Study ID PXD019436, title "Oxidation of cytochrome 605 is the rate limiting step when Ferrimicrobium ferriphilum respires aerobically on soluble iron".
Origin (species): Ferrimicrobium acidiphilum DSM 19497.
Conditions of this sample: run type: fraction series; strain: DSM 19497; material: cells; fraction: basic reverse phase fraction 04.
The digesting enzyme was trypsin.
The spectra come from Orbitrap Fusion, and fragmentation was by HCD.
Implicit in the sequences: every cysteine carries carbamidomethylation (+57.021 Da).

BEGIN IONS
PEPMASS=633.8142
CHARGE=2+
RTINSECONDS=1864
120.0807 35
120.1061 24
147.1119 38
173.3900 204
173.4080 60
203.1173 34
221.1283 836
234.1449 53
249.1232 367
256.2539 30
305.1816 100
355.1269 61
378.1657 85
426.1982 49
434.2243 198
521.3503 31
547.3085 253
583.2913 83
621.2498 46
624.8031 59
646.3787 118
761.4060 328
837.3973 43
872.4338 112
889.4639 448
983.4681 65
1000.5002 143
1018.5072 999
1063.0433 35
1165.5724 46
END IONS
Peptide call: TFEQDVIEASK
Conf.: high, 99%
Elemental formula: C55H87N13O21 | Precursor mass error: -0.1 ppm | Intensity explained: 87% | Bond coverage: 10 of 10 | Protein match: Thioredoxin (trxA1, A0A0D8FWZ9) | Protein positions: 9-19 | Protein's organism: Ferrimicrobium acidiphilum | Measured neutral mass: 1265.614 Da | Specificity: one end was not made by the enzyme | Residues the ladder does not order: none
Peaks accounted for: 147.1119 y1, 234.1449 y2, 305.1816 y3, 434.2243 y4, 547.3085 y5, 646.3787 y6, 761.4060 y7, 889.4639 y8, 1018.5072 y9, 1165.5724 y10, 583.2913 y10++, 249.1232 b2, 378.1657 b3, 621.2498 b5, 872.4338 y8-NH3, 1000.5002 y9-H2O, 221.1283 a2, 624.8031 prec-H2O++, 120.0807 imm. F